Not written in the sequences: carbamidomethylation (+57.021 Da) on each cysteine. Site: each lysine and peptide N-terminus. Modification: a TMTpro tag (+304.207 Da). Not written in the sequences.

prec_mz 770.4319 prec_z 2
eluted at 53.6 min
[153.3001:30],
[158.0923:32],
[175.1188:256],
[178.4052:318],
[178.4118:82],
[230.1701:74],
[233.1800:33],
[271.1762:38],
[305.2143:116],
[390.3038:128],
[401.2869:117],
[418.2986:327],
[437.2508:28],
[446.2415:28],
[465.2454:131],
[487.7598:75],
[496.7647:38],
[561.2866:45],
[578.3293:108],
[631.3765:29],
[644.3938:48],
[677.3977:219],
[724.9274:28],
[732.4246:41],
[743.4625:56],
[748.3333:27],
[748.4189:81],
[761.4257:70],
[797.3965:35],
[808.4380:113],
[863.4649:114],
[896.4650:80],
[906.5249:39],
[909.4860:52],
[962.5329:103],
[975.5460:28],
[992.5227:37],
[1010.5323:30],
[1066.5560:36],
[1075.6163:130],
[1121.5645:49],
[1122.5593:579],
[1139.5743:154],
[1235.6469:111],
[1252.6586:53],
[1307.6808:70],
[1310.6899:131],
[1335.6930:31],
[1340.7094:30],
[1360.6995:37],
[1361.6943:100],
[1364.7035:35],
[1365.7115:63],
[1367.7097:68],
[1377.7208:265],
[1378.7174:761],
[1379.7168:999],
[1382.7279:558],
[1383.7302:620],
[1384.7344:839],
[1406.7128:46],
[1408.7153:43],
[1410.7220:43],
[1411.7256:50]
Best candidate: LPEVYCVISR
Estimated confidence: 0.60
Could also be: LPEVYCIVSR 0.35
Identified fragments (top candidate): 1122.5593 y9, 418.2986 b1, 175.1188 y1, 390.3038 a1, 305.2143 cleaved tag, 896.4650 y7, 761.4257 parent-H2O++, 743.4625 b4, 644.3938 b3, 906.5249 b5, 1066.5560 b6, 797.3965 y6, 158.0923 y1-NH3

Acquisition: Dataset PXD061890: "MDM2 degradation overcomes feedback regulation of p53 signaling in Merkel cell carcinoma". Derived from Homo sapiens. Enzyme used for proteolysis: trypsin. Instrument: Orbitrap Fusion Lumos (fragmentation by HCD).